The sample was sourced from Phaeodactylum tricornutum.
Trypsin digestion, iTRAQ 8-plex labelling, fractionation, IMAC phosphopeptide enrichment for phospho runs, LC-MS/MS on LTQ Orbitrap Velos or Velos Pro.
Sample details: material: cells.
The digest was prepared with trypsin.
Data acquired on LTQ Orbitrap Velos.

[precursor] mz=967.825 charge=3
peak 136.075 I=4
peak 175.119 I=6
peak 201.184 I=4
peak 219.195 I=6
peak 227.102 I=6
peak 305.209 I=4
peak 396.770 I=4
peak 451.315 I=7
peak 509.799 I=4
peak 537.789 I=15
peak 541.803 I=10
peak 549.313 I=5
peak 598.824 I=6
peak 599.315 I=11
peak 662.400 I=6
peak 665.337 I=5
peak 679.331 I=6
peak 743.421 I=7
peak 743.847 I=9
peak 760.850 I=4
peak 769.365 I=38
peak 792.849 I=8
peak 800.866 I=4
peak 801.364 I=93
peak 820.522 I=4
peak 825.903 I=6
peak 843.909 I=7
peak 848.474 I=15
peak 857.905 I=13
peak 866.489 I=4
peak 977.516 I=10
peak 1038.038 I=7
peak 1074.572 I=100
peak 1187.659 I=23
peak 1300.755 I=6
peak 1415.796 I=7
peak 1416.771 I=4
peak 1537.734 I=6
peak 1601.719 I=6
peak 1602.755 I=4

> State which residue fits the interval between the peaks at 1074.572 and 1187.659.
A gap of 113.087 fits leucine or isoleucine (L/I), residue mass 113.084.

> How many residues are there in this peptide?
Length: 20 residues.

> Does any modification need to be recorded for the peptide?
Yes, the peptide bears an iTRAQ 8-plex tag on the N-terminus, oxidation on M5, deamidation on N7 and carbamidomethylation on C8.

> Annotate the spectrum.
- 175.12: y1
- 549.31: y4
- 662.40: y5
- 848.47: y6
- 977.52: y7
- 1074.57: y8
- 537.79: y8 2+
- 1187.66: y9
- 1300.76: y10
- 820.52: b4
- 541.80: b6 2+
- 599.32: b7 2+
- 679.33: b8 2+
- 743.85: b9 2+
- 1601.72: b10
- 801.36: b10 2+
- 857.91: b11 2+
- 843.91: y13-H2O 2+
- 792.85: b10-NH3 2+
- 227.10: int PE

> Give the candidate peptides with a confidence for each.
[iTRAQ8plex]-RVFIM[Oxidation]DN[Deamidated]C[Carbamidomethyl]EDILPEWLQFVR, probability 98%

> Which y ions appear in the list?
y1, y4, y5, y6, y7, y8, y9 and y10.

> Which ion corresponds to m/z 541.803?
m/z 541.803 is identified as b6 2+, representing the first 6 residues (RVFIMD), charge 2+.

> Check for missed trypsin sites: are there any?
1 missed, following R1.